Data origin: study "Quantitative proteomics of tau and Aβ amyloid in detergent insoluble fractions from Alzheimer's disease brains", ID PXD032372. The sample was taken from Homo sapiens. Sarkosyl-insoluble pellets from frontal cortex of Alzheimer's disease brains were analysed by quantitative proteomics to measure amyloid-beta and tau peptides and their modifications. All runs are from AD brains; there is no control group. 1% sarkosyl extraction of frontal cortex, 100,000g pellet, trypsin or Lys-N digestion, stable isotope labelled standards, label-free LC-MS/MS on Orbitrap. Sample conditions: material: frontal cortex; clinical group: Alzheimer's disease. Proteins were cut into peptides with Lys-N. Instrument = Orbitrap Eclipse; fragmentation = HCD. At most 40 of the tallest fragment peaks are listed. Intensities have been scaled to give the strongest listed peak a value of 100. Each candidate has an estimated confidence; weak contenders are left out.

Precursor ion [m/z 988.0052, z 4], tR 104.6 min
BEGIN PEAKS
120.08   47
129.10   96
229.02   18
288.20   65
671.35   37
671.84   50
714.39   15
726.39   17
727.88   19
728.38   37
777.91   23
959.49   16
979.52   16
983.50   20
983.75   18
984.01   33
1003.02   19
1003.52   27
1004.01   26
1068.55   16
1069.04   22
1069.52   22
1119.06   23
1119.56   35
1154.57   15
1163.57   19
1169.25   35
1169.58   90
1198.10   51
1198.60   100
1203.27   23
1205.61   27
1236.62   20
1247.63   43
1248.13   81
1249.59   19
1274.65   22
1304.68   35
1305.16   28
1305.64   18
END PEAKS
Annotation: immonium F (120.08); y2 (288.20); b12 2+ (671.84); b13 2+ (728.38); b14 2+ (777.91); y17 2+ (959.49); p-H2O 4+ (983.50); p-NH3 4+ (983.75); p-NH3 4+ M+1 (984.01); y18 2+ (1003.02); y18 2+ M+1 (1003.52); y19 2+ (1068.55); y20 2+ (1119.06); y20 2+ M+1 (1119.56); y21 2+ (1154.57); y32 3+ (1169.25); y32 3+ M+1 (1169.58); y22 2+ (1198.10); y22 2+ M+1 (1198.60); b11 (1205.61); y34 3+ (1236.62); y23 2+ (1247.63); y23 2+ M+1 (1248.13)
Top candidate: KLTTPTYGDLN[+0.9840]HLVSATMSGVTTC[+57.0215]LRFPGQLNADLR
Chance of being right: 0.75
Other contenders: nothing close
Observed mass: 3947.992 Da